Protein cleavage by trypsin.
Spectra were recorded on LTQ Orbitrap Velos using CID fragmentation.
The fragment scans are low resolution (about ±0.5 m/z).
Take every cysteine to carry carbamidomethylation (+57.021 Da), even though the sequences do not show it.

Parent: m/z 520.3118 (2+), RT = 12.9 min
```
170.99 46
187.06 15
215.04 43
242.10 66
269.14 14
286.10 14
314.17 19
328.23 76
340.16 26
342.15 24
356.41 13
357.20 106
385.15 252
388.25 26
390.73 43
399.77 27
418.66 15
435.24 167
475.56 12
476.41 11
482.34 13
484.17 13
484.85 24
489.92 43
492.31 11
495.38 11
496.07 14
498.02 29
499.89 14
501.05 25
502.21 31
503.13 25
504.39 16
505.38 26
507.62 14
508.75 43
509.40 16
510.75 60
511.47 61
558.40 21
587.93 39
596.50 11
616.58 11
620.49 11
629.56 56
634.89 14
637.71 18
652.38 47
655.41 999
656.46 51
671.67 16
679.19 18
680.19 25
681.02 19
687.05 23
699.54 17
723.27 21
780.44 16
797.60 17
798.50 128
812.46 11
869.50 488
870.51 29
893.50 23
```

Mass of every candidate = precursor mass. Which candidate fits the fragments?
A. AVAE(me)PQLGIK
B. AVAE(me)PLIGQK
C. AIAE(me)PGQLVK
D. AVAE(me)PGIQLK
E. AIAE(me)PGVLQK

It is D, AVAE(me)PGIQLK.

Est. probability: 90%
Annotated peaks:
655.41 y6
869.50 y8
385.15 b4
435.24 y8^2
798.50 y7
357.20 a4
328.23 y6^2
242.10 b3
656.46 y6 M+1
652.38 b7
170.99 b2
870.51 y8 M+1
399.77 y7^2
388.25 y3
484.85 y9^2
893.50 b9
558.40 y5